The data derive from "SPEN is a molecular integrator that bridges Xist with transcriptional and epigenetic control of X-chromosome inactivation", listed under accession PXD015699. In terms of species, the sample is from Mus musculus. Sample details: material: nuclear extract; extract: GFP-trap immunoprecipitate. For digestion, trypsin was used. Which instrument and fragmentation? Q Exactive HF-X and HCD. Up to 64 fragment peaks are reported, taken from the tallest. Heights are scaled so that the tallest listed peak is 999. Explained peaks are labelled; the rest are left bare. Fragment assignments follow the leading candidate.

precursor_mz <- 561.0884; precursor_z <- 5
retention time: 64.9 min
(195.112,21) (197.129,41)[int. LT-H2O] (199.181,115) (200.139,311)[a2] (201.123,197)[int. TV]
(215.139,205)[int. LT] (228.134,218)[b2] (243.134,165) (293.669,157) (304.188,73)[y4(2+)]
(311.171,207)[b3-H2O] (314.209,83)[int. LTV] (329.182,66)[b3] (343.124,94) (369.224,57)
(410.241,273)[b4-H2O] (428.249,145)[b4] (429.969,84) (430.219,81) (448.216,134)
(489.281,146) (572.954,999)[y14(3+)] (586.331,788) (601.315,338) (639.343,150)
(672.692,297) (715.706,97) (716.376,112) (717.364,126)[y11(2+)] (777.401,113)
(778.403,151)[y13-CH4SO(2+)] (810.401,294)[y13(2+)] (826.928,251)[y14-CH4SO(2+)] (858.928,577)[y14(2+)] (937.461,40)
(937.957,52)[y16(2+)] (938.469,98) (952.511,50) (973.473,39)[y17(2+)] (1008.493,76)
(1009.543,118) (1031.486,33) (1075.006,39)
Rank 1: NLTVILSDASAPGEGEHKIM[Oxidation]DYIRR
Certainty: 90%
Lower-ranked matches: nothing close
Modified residues: oxidation on M20
Chemical formula: C120H197N35O40S
Monoisotopic mass: 2800.4178 Da
Mass error: -4.3 ppm
Bonds covered: 9 of 24
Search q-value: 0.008
Measured neutral mass: 2800.406 Da
Stretches of unproven order: N1-L2, I5-D8, S10-A11, G13-E14, G15-D21, Y22-R25